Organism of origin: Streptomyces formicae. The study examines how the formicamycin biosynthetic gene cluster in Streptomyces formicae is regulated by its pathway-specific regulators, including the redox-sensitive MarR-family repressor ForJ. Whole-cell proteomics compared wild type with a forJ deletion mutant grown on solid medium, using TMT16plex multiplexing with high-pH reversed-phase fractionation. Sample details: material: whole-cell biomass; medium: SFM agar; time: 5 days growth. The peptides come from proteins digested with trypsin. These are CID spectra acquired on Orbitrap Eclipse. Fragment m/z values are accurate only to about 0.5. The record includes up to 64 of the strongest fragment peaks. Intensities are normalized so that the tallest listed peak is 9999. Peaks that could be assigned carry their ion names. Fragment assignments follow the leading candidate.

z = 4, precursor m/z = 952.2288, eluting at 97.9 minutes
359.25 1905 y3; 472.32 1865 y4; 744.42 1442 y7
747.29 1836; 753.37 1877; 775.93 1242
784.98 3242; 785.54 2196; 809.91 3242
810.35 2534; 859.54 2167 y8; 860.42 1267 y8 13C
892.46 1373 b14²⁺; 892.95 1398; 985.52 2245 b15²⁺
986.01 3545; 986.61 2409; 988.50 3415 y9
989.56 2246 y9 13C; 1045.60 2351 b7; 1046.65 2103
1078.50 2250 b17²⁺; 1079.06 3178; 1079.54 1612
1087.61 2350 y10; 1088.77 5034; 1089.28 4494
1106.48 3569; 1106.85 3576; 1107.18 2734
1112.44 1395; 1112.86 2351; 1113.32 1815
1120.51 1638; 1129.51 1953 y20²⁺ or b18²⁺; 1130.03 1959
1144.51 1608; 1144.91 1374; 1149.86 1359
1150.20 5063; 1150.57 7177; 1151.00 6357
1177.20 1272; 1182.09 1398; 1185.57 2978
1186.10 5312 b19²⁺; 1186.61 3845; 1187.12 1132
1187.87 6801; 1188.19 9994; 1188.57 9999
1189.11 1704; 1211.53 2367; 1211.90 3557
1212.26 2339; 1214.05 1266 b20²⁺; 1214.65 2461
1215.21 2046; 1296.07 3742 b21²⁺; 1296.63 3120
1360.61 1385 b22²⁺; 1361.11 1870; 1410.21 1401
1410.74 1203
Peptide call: [TMTpro]-LVIDANDPHAQASFWGETLGYEVEDNSALIAR (90%)
Mass error: -1.5 ppm | Explained intensity: 21% | Cleavages seen: 13 of 31 | Protein match: Glyoxalase-like domain-containing protein (KY5_4735c, A0A291QE69) | Location: 8-39 | Species: Streptomyces formicae | Measured neutral mass: 3804.886 Da | Stretches of unproven order: L1-D7, P8-F14, G16-E17, T18-L19, N26-A28, I30-R32